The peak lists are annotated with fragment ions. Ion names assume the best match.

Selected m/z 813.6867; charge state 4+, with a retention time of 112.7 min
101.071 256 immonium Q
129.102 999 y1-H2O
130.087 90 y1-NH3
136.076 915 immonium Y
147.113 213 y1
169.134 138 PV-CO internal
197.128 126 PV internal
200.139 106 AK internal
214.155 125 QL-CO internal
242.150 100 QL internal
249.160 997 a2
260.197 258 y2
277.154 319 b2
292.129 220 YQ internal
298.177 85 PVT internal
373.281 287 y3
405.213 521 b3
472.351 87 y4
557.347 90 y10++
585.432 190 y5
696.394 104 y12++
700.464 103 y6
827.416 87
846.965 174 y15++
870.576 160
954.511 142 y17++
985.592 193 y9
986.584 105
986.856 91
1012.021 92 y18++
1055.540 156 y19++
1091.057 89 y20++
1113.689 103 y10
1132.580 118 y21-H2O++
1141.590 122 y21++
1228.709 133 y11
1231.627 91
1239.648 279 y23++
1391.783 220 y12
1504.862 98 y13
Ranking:
1) LYQLGAKPVTASDSQGMIYDKDGIDLVLLK (prob. 0.99)
Chemical formula: C146H239N35O46S
Error: +0.5 ppm
Source protein: Glutamate dehydrogenase (gdhA, A0AAI8MPV1)
Residues: 248-277
Protein's organism: Helicobacter cinaedi
Observed mass: 3250.718 Da
Order taken from the database: L1-Y2, L4-K7, P8-V9, S14-Q15, G16-M17, D22-I24

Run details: Taxon: Helicobacter cinaedi CCUG 18818 = ATCC BAA-847. Conditions of this sample: strain: ATCC BAA-847. Digested with trypsin. Instrument = Q Exactive HF.